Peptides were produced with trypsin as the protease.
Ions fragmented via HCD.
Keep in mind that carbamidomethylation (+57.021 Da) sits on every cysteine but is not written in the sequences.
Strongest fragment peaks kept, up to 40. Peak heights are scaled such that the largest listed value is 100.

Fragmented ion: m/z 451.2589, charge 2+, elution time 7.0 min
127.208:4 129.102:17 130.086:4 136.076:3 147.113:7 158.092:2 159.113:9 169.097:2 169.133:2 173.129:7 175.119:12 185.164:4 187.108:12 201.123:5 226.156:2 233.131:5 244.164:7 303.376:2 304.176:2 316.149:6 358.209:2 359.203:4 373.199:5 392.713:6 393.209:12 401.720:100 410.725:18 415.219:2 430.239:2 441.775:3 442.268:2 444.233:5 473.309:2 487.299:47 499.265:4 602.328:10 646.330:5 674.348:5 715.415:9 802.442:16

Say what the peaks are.
175.119,y1
487.299,y4
602.328,y5
715.415,y6
358.209,y6++
802.442,y7
401.720,y7++
187.108,b2
415.219,b4
158.092,y1-NH3
393.209,y7-NH3++
169.097,b2-H2O
159.113,a2
173.129,int. SL-CO
201.123,int. SL
316.149,int. SLD

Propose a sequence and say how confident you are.
VSLDPSKR
Posterior probability: 0.98

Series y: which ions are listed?
y1, y4, y5, y6 and y7.

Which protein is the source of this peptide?
Coronin (CORO7, A0A2B4SZI4), residues 309 to 316.